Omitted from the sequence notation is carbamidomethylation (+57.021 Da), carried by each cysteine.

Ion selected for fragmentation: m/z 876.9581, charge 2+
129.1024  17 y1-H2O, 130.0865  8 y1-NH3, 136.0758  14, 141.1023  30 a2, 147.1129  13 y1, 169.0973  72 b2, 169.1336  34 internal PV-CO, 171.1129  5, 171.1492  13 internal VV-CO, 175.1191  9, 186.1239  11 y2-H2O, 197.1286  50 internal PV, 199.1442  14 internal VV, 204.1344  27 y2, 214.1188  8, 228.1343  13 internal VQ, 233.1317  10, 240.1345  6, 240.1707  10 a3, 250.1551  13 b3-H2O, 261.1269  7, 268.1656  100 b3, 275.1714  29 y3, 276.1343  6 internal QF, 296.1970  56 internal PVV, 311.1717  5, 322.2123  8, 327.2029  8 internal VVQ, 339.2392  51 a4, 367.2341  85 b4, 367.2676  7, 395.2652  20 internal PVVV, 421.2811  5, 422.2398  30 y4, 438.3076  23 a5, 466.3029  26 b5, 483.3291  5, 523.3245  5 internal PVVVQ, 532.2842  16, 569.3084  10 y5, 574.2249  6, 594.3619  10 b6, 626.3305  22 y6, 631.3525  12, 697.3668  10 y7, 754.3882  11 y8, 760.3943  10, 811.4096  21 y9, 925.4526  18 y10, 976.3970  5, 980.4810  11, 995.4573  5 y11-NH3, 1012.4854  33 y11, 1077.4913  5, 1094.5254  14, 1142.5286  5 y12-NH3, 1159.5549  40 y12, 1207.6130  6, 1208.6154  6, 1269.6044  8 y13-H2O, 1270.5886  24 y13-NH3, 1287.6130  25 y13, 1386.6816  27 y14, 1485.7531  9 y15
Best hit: APVVVQFSNGGAGFFAGK (prob. 99%)
Mods: none | Formula: C82H121N21O22 | Theoretical neutral mass: 1751.8995 Da | Error: +1.2 ppm | Bonds covered: 16 of 17 | Protein: Fructose-bisphosphate aldolase (fbaA, B6EMW3) | Protein positions: 55-72 | Species: Aliivibrio salmonicida | Order taken from the database: A1-P2

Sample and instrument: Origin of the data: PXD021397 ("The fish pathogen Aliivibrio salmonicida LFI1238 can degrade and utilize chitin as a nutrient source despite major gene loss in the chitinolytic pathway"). The material is from Aliivibrio salmonicida LFI1238. Conditions of this sample: strain: LFI1238; medium: minimal medium with 1% beta-chitin as sole carbon source; time: mid-exponential phase. The digesting enzyme was trypsin. These are HCD spectra acquired on Q Exactive.